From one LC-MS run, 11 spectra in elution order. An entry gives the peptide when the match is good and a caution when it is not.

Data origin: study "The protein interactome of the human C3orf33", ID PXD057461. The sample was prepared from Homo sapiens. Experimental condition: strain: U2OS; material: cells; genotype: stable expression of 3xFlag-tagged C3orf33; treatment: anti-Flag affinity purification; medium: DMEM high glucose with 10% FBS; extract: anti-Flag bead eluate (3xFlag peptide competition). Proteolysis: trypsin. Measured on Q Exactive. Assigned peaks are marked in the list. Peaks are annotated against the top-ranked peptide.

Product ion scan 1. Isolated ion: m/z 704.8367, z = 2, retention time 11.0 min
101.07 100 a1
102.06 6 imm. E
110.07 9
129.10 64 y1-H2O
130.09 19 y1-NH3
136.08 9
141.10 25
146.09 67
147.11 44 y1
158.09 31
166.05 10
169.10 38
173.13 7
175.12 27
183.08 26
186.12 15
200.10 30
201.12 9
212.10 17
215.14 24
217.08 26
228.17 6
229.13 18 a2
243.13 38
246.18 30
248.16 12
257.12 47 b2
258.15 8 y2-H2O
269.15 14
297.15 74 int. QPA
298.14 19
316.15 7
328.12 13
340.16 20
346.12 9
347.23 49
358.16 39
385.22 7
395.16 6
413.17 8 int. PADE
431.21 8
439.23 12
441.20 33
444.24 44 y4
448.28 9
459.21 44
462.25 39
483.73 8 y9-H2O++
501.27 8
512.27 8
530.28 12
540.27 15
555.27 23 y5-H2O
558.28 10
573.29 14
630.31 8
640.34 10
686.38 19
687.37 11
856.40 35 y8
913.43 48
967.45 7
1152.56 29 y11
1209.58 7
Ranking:
* [Carbamidomethyl]-AQPAQPADEPAEK (35%)
* AQPAQPAD[Carbamidomethyl]EPAEK (25%)
* AQPAQPADE[Carbamidomethyl]PAEK (10%)

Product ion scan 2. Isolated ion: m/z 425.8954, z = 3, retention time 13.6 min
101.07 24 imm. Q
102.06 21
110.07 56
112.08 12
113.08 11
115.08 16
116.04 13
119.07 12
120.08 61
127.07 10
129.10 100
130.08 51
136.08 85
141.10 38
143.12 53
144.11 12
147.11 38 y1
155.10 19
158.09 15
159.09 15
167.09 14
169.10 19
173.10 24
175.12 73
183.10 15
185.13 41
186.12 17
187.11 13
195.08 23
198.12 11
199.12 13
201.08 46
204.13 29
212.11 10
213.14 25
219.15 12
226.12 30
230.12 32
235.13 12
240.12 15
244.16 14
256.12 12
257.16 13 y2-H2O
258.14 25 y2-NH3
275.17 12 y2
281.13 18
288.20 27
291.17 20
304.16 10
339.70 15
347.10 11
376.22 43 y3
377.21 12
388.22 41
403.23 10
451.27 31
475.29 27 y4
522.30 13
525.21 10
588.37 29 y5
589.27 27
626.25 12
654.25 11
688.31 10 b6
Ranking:
* [Carbamidomethyl]-GKDC[Carbamidomethyl]AVIVTQK (25%)
* GK[Carbamidomethyl]DC[Carbamidomethyl]AVIVTQK (5%)
* GKD[Carbamidomethyl]C[Carbamidomethyl]AVIVTQK (5%)

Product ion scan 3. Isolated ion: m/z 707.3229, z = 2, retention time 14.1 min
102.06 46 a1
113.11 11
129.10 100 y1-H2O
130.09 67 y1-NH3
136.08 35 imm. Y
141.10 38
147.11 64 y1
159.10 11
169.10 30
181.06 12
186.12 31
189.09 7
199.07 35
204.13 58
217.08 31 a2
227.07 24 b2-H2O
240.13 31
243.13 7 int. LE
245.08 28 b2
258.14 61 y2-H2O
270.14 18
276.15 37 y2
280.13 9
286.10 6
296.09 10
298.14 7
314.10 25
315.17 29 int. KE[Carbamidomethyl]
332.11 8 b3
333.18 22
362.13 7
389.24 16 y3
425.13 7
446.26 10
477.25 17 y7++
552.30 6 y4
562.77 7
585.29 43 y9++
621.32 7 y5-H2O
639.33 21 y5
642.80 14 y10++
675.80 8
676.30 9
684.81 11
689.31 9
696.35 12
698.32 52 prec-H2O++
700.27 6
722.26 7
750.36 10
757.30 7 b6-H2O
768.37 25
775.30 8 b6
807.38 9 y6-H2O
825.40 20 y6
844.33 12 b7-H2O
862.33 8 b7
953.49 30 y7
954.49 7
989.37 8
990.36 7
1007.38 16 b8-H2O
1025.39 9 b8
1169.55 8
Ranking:
* EDSEKE[Carbamidomethyl]SYLEK (45%)
* EDSEK[Carbamidomethyl]ESYLEK (30%)

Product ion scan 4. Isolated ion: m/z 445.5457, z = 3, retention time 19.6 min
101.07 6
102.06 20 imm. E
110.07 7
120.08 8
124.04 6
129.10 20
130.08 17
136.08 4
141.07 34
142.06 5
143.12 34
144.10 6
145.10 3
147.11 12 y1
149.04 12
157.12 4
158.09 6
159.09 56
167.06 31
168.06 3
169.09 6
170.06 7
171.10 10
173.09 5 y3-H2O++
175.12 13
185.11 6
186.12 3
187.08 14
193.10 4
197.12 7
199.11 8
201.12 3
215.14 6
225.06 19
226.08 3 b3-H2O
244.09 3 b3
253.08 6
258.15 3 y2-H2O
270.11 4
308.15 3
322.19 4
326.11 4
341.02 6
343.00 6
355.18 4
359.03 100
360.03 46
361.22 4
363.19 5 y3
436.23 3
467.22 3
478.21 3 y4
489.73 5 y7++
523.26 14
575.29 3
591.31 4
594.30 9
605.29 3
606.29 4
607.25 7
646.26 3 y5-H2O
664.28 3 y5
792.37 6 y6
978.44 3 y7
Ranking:
* GEGIWKE[Carbamidomethyl]DSEK (35%)

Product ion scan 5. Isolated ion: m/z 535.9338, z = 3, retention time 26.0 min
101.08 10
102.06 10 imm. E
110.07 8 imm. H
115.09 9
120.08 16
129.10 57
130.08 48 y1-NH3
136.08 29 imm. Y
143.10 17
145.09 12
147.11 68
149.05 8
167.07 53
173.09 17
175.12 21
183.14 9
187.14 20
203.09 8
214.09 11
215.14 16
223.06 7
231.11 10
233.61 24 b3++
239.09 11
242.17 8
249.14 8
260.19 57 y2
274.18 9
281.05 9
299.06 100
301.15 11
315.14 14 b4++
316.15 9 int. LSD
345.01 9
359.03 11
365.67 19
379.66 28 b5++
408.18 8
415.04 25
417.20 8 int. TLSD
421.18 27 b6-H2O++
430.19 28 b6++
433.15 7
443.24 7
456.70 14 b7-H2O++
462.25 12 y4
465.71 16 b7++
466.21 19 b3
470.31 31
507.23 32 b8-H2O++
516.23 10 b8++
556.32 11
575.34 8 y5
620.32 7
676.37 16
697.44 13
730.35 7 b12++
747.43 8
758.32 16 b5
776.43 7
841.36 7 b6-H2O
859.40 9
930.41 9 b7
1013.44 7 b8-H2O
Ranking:
* H[Carbamidomethyl]RDYETATLSDIK (45%)
* [Carbamidomethyl]-HRDYETATLSDIK (20%)
* HRD[Carbamidomethyl]YETATLSDIK (5%)

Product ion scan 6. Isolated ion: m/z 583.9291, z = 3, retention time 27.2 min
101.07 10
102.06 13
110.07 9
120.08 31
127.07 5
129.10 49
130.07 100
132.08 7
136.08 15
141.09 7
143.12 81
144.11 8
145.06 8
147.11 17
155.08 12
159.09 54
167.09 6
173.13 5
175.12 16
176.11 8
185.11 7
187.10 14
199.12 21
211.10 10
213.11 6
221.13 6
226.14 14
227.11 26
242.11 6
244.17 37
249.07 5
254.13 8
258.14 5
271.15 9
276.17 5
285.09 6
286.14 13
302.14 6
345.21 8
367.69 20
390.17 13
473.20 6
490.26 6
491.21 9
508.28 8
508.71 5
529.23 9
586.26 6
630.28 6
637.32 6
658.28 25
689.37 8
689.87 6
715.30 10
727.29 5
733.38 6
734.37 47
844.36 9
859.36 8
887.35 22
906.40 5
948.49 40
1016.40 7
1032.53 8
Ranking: no reliable match

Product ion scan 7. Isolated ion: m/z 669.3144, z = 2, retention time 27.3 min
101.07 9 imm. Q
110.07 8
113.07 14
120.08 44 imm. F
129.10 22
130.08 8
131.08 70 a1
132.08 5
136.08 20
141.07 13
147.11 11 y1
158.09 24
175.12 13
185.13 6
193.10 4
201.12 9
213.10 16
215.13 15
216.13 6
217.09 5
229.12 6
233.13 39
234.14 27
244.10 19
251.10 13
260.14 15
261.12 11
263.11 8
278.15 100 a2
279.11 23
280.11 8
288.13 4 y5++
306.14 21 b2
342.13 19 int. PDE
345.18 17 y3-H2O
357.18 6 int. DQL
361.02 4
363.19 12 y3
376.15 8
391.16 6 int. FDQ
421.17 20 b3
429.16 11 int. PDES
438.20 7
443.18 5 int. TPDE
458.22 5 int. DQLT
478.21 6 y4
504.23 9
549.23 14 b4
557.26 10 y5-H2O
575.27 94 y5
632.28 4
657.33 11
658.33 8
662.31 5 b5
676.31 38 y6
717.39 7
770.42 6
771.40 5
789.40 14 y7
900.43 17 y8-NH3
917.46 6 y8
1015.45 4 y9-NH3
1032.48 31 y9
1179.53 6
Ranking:
* [Carbamidomethyl]-TFDQLTPDESK (65%)

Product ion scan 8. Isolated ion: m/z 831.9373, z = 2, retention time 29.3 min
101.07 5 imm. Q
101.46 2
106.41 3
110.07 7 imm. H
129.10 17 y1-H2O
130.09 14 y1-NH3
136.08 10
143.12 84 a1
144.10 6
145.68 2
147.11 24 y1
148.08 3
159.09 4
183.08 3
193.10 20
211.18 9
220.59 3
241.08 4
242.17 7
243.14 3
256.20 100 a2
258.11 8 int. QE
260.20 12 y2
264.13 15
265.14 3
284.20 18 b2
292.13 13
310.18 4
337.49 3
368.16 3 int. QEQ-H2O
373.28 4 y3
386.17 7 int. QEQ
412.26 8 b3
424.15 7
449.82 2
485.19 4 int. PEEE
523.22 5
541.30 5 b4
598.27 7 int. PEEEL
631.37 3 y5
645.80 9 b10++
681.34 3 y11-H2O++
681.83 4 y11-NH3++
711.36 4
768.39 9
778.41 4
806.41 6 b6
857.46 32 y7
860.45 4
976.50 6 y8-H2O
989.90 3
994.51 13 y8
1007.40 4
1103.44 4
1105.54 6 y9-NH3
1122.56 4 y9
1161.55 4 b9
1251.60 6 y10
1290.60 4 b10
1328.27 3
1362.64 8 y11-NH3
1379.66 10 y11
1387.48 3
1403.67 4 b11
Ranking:
* [Carbamidomethyl]-LIQEQHPEEELIK (70%)

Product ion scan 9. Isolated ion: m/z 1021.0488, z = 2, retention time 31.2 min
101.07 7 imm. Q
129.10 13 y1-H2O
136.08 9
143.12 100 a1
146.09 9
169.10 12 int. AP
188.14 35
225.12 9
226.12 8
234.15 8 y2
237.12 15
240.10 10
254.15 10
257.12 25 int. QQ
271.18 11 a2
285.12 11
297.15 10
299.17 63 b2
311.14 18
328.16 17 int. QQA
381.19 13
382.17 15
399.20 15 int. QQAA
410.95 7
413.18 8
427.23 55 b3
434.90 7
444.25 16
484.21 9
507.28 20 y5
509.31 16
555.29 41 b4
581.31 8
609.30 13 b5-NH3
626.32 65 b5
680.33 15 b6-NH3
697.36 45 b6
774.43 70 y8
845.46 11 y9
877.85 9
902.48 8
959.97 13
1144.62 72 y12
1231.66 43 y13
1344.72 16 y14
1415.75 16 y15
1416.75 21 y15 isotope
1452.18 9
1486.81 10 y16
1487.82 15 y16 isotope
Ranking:
* [Carbamidomethyl]-LQQQAALSPTTAPAVSSVSK (70%)

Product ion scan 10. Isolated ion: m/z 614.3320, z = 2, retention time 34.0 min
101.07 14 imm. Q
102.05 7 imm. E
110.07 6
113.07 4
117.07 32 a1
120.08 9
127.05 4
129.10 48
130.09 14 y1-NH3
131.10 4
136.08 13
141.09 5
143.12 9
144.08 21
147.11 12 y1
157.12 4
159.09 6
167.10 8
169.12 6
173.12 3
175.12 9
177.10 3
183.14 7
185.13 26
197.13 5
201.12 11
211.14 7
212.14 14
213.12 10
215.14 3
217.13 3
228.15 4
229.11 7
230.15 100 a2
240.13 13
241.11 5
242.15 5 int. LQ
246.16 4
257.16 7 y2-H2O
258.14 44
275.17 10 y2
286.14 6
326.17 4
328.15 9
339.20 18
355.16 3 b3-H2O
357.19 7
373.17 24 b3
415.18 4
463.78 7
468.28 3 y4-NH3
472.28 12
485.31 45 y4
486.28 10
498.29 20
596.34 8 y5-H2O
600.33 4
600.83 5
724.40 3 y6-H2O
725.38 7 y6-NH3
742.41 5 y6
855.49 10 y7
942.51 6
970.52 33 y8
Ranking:
* [Carbamidomethyl]-SIDLQEPLQK (65%)

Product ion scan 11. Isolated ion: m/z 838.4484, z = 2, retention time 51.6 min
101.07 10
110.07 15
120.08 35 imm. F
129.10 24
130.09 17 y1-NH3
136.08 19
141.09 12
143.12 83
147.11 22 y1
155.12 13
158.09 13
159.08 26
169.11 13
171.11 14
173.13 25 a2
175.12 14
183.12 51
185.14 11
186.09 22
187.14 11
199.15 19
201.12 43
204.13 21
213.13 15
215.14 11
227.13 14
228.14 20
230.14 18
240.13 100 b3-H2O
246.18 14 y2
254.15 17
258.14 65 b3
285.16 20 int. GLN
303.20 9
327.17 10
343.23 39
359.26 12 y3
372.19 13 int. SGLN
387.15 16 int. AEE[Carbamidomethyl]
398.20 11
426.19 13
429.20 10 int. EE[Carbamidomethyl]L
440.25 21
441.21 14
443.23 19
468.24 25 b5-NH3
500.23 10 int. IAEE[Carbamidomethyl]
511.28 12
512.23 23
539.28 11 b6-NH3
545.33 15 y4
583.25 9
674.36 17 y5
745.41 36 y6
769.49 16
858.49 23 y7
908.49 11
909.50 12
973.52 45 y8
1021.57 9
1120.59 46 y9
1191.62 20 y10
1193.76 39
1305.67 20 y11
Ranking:
* LSGLNAFDIAEE[Carbamidomethyl]LVK (70%)